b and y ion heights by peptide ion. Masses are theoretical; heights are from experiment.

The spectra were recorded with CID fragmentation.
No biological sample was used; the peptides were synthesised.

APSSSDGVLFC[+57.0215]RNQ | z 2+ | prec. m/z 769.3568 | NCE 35
256.129 2 b3
261.119 2 y2
343.161 3 b4
417.220 12 y3
430.193 3 b5
468.740 1 y7(2+)
497.250 2 y8(2+)
545.220 31 b6
554.764 1 y9(2+)
577.251 52 y4
598.280 4 y10(2+)
602.242 5 b7
639.301 5 b12(2+)
641.796 3 y11(2+)
685.312 9 y12(2+)
696.322 22 b13(2+)
701.310 32 b8
724.320 90 y5
733.838 54 y13(2+)
814.394 17 b9
837.404 100 y6
936.472 11 y7
961.463 14 b10
993.493 68 y8
1108.520 21 y9
1121.493 5 b11
1195.552 14 y10
1277.594 6 b12
1282.584 11 y11
1369.616 13 y12
1391.637 5 b13
1466.669 1 y13

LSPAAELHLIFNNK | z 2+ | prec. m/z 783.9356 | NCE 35
261.156 1 y2
298.176 1 b3
369.213 2 b4
375.199 5 y3
410.222 1 b8(2+)
440.250 1 b5
443.251 1 y7(2+)
522.267 18 y4
523.306 3 b10(2+)
569.293 3 b6
599.833 4 y10(2+)
635.351 11 y5
682.377 4 b7
683.878 100 y12(2+)
710.883 2 b13(2+)
727.394 8 y13(2+)
748.435 10 y6
819.436 6 b8
885.494 18 y7
932.520 9 b9
998.578 9 y8
1045.604 17 b10
1127.621 7 y9
1192.672 5 b11
1198.658 6 y10
1269.695 1 y11
1306.715 3 b12
1366.748 2 y12
1420.758 2 b13

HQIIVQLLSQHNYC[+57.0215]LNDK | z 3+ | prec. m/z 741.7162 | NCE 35
262.140 4 y2
266.125 9 b2
296.184 1 b5(2+)
325.152 2 y5(2+)
360.214 3 b6(2+)
376.183 3 y3
379.209 6 b3
406.684 1 y6(2+)
416.756 5 b7(2+)
473.298 1 b8(2+)
489.267 3 y4
492.293 6 b4
532.235 3 y8(2+)
580.843 2 b10(2+)
591.361 6 b5
649.297 14 y5
649.372 14 b11(2+)
696.322 15 y11(2+)
706.394 11 b12(2+)
719.420 26 b6
752.864 1 y12(2+)
812.361 10 y6
816.894 1 y13(2+)
832.504 11 b7
866.428 19 y14(2+)
867.941 17 b14(2+)
922.970 30 y15(2+)
924.483 14 b15(2+)
926.404 17 y7
945.588 9 b8
979.512 100 y16(2+)
981.504 4 b16(2+)
1032.620 3 b9
1039.018 30 b17(2+)
1043.541 66 y17(2+)
1063.463 15 y8
1160.679 4 b10
1191.521 2 y9
1278.553 8 y10
1297.738 1 b11
1391.637 5 y11
1504.721 1 y12
1731.848 1 y14

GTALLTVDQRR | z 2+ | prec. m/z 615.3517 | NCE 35
175.119 6 y1
230.114 9 b3
331.220 3 y2
337.191 2 y5(2+)
343.198 14 b4
387.714 6 y6(2+)
444.257 9 y7(2+)
456.282 13 b5
459.279 100 y3
500.799 9 y8(2+)
528.296 10 b10(2+)
557.329 32 b6
574.306 23 y4
586.841 10 y10(2+)
656.398 20 b7
673.374 4 y5
771.425 17 b8
774.422 7 y6
887.506 5 y7
899.483 2 b9
1000.590 2 y8
1055.584 24 b10
1071.627 1 y9

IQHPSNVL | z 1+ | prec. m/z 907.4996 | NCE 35
345.213 1 y3
379.209 24 b3
432.245 1 y4
476.262 1 b4
529.298 41 y5
563.294 2 b5
666.357 44 y6
677.337 12 b6
776.405 100 b7
794.416 5 y7

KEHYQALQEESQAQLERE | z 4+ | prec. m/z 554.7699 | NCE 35
198.106 2 b3(2+)
217.106 3 y3(2+)
229.447 2 b5(3+)
253.126 1 b6(3+)
258.145 3 b2
273.648 2 y4(2+)
290.820 1 b7(3+)
304.162 10 y2
333.507 1 b8(3+)
337.677 9 y5(2+)
373.196 14 y6(2+)
376.521 2 b9(3+)
379.185 5 b6(2+)
395.204 8 b3
419.535 9 b10(3+)
433.204 33 y3
437.225 8 y7(2+)
448.546 9 b11(3+)
480.741 39 y8(2+)
491.232 16 b12(3+)
514.911 28 b13(3+)
545.262 87 y9(2+)
546.288 100 y4
557.597 1 b14(3+)
558.267 2 b4
564.278 6 b9(2+)
595.292 45 b15(3+)
609.784 6 y10(2+)
628.799 27 b10(2+)
638.306 21 b16(3+)
653.645 8 y16(3+)
672.315 23 b11(2+)
673.813 8 y11(2+)
674.347 37 y5
686.326 4 b5
690.340 71 b17(3+)
696.659 4 y17(3+)
730.355 8 y12(2+)
736.344 36 b12(2+)
745.384 23 y6
757.363 60 b6
771.863 19 b13(2+)
835.892 16 b14(2+)
870.447 2 b7
873.442 6 y7
892.434 4 b15(2+)
911.434 1 y15(2+)
960.474 7 y8
1044.485 1 y17(2+)
1089.517 1 y9
1127.548 1 b9

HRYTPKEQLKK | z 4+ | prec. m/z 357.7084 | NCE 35
130.102 25 y3(3+)
147.113 20 y1
215.803 5 y5(3+)
219.115 2 b5(3+)
229.119 27 b3(2+)
258.501 2 y6(3+)
261.814 68 b6(3+)
275.208 9 y2
290.852 11 y7(3+)
294.167 13 b2
304.828 24 b7(3+)
328.169 39 b5(2+)
347.514 3 b8(3+)
385.209 3 b9(3+)
387.248 18 y6(2+)
392.217 19 b6(2+)
427.907 100 b10(3+)
435.774 15 y7(2+)
456.738 19 b7(2+)
457.231 7 b3
520.767 15 b8(2+)
558.278 16 b4
577.309 87 b9(2+)
655.331 10 b5
783.426 1 b6

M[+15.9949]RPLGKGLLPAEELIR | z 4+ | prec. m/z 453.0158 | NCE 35
175.119 14 y1
201.102 2 b3(2+)
201.147 2 y3(2+)
265.668 4 y4(2+)
286.155 1 b5(2+)
288.203 25 y2
290.506 1 b8(3+)
304.144 2 b2
328.200 1 b9(3+)
330.190 11 y5(2+)
350.202 1 b6(2+)
360.551 54 b10(3+)
365.708 1 y6(2+)
384.230 35 b11(3+)
401.197 28 b3
401.287 28 y3
413.587 1 y11(3+)
414.235 7 y7(2+)
427.245 64 b12(3+)
435.255 21 b8(2+)
470.259 25 b13(3+)
470.289 25 y13(3+)
470.777 25 y8(2+)
491.797 100 b9(2+)
502.640 1 y14(3+)
507.953 25 b14(3+)
514.281 2 b4
527.319 1 y9(2+)
530.330 45 y4
540.323 5 b10(2+)
545.648 3 b15(3+)
554.674 1 y15(3+)
555.830 4 y10(2+)
571.302 1 b5
575.842 82 b11(2+)
640.363 44 b12(2+)
648.388 1 y12(2+)
659.372 22 y5
699.397 1 b6
704.884 36 b13(2+)
704.930 36 y13(2+)
730.409 4 y6
753.456 1 y14(2+)
756.419 1 b7
761.427 4 b14(2+)
827.462 1 y7
831.507 1 y15(2+)
869.503 1 b8
940.546 1 y8
982.587 1 b9
1053.630 1 y9
1079.639 1 b10

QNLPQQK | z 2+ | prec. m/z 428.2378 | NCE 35
147.113 2 y1
243.109 6 b2
250.645 3 y4(2+)
275.171 5 y2
307.187 6 y5(2+)
356.193 9 b3
364.208 2 y6(2+)
403.230 7 y3
453.246 1 b4
500.283 100 y4
581.304 1 b5
613.367 11 y5
709.363 2 b6
727.410 2 y6

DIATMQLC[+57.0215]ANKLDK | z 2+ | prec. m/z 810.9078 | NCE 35
229.118 2 b2
262.140 13 y2
300.155 7 b3
375.224 16 y3
401.203 15 b4
424.718 1 y7(2+)
481.260 1 y8(2+)
503.319 8 y4
532.244 5 b5
545.290 5 y9(2+)
610.810 14 y10(2+)
617.362 16 y5
660.302 11 b6
661.334 73 y11(2+)
680.342 3 b12(2+)
688.399 54 y6
696.852 100 y12(2+)
737.855 5 b13(2+)
753.394 58 y13(2+)
773.386 20 b7
848.429 79 y7
933.417 13 b8
961.514 69 y8
1004.454 7 b9
1089.572 61 y9
1118.497 6 b10
1220.613 41 y10
1246.592 10 b11
1321.660 21 y11
1359.676 27 b12
1392.697 9 y12
1474.703 29 b13

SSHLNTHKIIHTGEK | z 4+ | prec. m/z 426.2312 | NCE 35
147.113 25 y1
167.092 1 y3(2+)
175.071 21 b2
191.099 1 y5(3+)
213.111 1 b4(2+)
217.616 7 y4(2+)
266.489 3 y7(3+)
270.132 2 b5(2+)
276.155 12 y2
286.145 6 y5(2+)
302.491 4 b8(3+)
309.187 4 y8(3+)
312.130 17 b3
333.177 15 y3
340.186 1 b9(3+)
342.687 5 y6(2+)
377.880 3 b10(3+)
388.556 10 y10(3+)
389.186 24 b7(2+)
399.229 22 y7(2+)
423.567 1 b11(3+)
425.214 1 b4
426.570 1 y11(3+)
434.225 34 y4
453.233 13 b8(2+)
457.249 19 b12(3+)
463.277 27 y8(2+)
464.265 58 y12(3+)
476.257 7 b13(3+)
509.775 80 b9(2+)
509.951 80 y13(3+)
519.271 100 b14(3+)
531.806 15 y9(2+)
539.257 15 b5
566.317 8 b10(2+)
571.283 9 y5
582.330 35 y10(2+)
634.847 10 b11(2+)
639.352 6 y11(2+)
640.305 6 b6
684.367 8 y6
685.370 2 b12(2+)
695.894 5 y12(2+)
713.881 1 b13(2+)
764.423 1 y13(2+)
777.364 2 b7
778.402 1 b14(2+)
797.452 6 y7
905.459 1 b8
925.547 1 y8
1062.605 1 y9
1131.627 1 b10

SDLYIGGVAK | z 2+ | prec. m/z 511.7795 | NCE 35
147.113 1 y1
203.066 14 b2
218.150 5 y2
272.676 1 y6(2+)
316.150 32 b3
317.218 5 y3
354.208 1 y7(2+)
374.240 9 y4
410.750 23 y8(2+)
431.261 70 y5
468.263 1 y9(2+)
479.214 39 b4
544.345 100 y6
592.298 36 b5
649.319 6 b6
706.341 1 b7
707.409 89 y7
805.409 7 b8
820.493 48 y8
876.446 7 b9
935.520 1 y9

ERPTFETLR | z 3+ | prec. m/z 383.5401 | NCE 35
143.579 1 b2(2+)
175.119 31 y1
192.106 1 b3(2+)
195.129 10 y3(2+)
259.650 23 y4(2+)
286.151 6 b2
288.203 20 y2
316.164 22 b5(2+)
333.184 16 y5(2+)
383.204 1 b3
389.251 72 y3
431.209 6 b7(2+)
432.235 40 y7(2+)
484.251 6 b4
510.285 2 y8(2+)
518.293 100 y4
631.320 9 b5
665.362 3 y5
760.362 1 b6
766.409 1 y6